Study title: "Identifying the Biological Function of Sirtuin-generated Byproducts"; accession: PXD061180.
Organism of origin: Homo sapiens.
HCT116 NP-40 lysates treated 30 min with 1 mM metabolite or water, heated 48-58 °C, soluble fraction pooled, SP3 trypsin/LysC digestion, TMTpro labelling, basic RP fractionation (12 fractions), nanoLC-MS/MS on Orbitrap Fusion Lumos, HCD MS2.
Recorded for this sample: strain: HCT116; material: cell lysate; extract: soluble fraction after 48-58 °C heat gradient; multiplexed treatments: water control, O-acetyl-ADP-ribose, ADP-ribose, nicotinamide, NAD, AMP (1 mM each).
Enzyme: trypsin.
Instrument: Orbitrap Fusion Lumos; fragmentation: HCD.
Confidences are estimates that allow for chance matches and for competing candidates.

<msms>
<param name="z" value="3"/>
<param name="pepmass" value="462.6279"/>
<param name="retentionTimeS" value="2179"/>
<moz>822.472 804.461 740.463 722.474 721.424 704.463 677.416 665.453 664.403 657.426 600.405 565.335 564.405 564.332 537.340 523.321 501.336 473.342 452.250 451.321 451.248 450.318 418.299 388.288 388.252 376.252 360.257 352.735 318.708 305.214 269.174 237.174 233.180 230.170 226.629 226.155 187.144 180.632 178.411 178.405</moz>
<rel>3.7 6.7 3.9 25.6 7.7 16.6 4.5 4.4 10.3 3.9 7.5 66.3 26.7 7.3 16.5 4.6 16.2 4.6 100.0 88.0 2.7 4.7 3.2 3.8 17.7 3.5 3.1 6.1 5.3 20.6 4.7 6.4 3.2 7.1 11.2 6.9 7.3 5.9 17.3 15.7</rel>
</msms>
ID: [+304.2071]-M[+15.9949]IVGTLK[+304.2071] (secure, 99%)
PTMs: a TMTpro tag on the N-terminus, oxidation on M1 and a TMTpro tag on K7; Chemical formula: C50[13C]14H114N10[15N]4O16S; Monoisotopic mass: 1384.8609 Da; Precursor mass error: +0.7 ppm; Cleavages seen: 6 of 6; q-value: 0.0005; Protein's organism: Homo sapiens; Neutral mass: 1384.862 Da; Order not shown by the fragments: none
Ions assigned: tag ion = 305.214, y4-H2O++ = 352.735, y1+ = 451.321, b1+ = 452.250, b2-CH4SO+ = 501.336, a2+ = 537.340, y2+ = 564.405, b2+ = 565.335, b3-CH4SO+ = 600.405, b4-CH4SO+ = 657.426, b3+ = 664.403, y3+ = 665.453, y4-H2O+ = 704.463, b4+ = 721.424, y4+ = 722.474, b5-H2O+ = 804.461, b5+ = 822.472